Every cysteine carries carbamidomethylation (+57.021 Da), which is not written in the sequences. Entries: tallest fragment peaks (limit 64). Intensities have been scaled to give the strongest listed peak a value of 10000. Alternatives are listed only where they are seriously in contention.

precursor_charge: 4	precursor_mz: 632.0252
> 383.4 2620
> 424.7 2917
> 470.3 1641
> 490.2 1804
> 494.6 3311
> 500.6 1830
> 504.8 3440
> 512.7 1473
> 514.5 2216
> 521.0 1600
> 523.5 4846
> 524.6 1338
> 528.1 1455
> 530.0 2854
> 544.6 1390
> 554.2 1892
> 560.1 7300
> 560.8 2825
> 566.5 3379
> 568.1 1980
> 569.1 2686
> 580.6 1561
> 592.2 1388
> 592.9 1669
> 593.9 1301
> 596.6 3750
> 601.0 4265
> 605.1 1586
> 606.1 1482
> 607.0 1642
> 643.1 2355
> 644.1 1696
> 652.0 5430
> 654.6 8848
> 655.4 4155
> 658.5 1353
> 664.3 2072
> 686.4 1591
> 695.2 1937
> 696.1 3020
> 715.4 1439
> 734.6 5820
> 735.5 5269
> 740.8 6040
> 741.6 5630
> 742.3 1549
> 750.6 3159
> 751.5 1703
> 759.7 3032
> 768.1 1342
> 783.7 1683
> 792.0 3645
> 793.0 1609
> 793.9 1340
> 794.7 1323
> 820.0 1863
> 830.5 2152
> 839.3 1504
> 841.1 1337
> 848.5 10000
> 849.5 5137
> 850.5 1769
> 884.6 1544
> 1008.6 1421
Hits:
- (+27.99)-GKRPYQEGTPCSQCPSGYHCK (more likely than not, 65%)
Annotated peaks:
504.8  y(8)^2
523.5  b(9)^2
560.1  b(14)^3
652.0  b(11)^2
664.3  y(5)
740.8  y(12)^2
759.7  b(13)^2
820.0  y(14)^2
839.3  b(14)^2
848.5  y(7)
849.5  y(7) isotope
884.6  y(15)^2
1008.6  y(8)

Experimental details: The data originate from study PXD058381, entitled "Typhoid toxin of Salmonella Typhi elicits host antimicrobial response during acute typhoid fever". The biological source of the sample is Homo sapiens. Plasma immunodepleted of 14 abundant proteins (MARS-14), acetone precipitated, S-Trap trypsin digestion; nanoLC (125 min gradient, C18) on Orbitrap Elite, label-free quantification with MaxQuant. The sample: material: blood plasma, immunodepleted of 14 abundant proteins. Digestion enzyme: trypsin. Mass spectrometer LTQ Orbitrap Elite, fragmentation CID. Expect fragment mass errors of up to 0.5 m/z.